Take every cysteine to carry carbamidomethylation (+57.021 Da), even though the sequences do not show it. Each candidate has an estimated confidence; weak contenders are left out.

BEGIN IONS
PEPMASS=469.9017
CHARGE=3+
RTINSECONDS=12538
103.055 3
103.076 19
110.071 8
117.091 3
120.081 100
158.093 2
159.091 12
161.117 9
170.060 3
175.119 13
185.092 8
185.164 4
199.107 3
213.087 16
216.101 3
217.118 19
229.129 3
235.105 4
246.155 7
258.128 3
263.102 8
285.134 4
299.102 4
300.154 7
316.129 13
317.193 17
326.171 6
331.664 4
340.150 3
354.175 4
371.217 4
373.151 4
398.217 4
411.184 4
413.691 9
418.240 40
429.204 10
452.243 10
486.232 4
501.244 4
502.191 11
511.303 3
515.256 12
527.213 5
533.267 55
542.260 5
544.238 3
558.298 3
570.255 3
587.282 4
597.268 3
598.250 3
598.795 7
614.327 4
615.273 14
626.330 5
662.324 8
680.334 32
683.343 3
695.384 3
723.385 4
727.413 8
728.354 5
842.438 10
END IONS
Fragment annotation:
  175.119 y1 +R
  246.155 y2 +A
  317.193 y3 +A
  418.240 y4 +T
  533.267 y5 +D
  680.334 y6 +F
  316.129 b2 +WE
  544.238 b4 +ID
  615.273 b5 +A
  728.354 b6 +L
  158.093 y1-17
  229.129 y2-17
  515.256 y5-18
  258.128 y5-18(2+)
  662.324 y6-18
  331.664 y6-18(2+)
  597.268 b5-18
  587.282 a5
  235.105 internal FD-28
  263.102 internal FD
  300.154 internal IDA
  120.081 Imm-F
  159.091 Imm-W
Match: WEIDALFDTAAR (very strong, 99%)
PTMs: none; Error: +0.2 ppm; Matched intensity: 60%; Cleavages seen: 9 of 11; Residues whose order the peaks leave open: W1-E2, I3-D4

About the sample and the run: Conditions of this sample: organism: Synechococcus; treatment: cyanophage infection. Proteolysis: trypsin. Fragmentation was carried out by HCD, with Q Exactive as the instrument.